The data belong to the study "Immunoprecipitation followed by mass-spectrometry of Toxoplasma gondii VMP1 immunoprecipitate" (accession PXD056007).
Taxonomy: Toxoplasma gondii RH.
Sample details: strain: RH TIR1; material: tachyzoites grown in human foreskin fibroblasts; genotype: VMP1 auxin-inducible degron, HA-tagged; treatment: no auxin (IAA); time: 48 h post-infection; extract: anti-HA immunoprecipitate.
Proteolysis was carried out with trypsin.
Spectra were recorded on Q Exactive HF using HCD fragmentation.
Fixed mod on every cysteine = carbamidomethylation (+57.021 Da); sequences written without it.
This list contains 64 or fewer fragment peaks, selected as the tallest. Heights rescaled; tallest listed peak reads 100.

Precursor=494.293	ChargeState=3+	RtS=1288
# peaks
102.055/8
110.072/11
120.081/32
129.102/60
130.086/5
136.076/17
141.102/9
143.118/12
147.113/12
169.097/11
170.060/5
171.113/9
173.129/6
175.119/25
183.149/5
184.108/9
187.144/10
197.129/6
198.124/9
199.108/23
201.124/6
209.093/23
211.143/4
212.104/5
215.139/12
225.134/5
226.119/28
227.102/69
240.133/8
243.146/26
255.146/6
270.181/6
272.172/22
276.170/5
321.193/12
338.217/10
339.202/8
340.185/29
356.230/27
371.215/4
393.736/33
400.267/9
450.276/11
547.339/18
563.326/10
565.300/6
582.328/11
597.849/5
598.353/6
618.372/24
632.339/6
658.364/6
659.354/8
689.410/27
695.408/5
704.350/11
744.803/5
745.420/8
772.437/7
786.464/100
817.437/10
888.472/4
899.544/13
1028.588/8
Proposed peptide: NKIPELPAAFKPR - 0.98
Modified residues: none | Chemical formula: C69H113N19O17 | Calculated monoisotopic mass: 1479.8562 Da | Matched intensity: 69% | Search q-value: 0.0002 | Order taken from the database: N1-K2
Ion assignments: 175.119 (y1), 272.172 (y2), 400.267 (y3), 547.339 (y4), 618.372 (y5), 689.410 (y6), 786.464 (y7), 393.736 (y7^2), 899.544 (y8), 450.276 (y8^2), 1028.588 (y9), 563.326 (y10^2), 243.146 (b2), 356.230 (b3), 582.328 (b5), 695.408 (b6), 255.146 (y2-17), 225.134 (b2-18), 226.119 (b2-17), 338.217 (b3-18), 339.202 (b3-17), 565.300 (b5-17), 141.102 (internal PA-28), 169.097 (internal PA), 183.149 (internal IP-28), 199.108 (internal PE-28), 209.093 (internal PE-18), 211.143 (internal IP), 227.102 (internal PE), 240.133 (internal PAA), 276.170 (internal FK), 340.185 (internal IPE), 102.055 (immonium E), 120.081 (immonium F)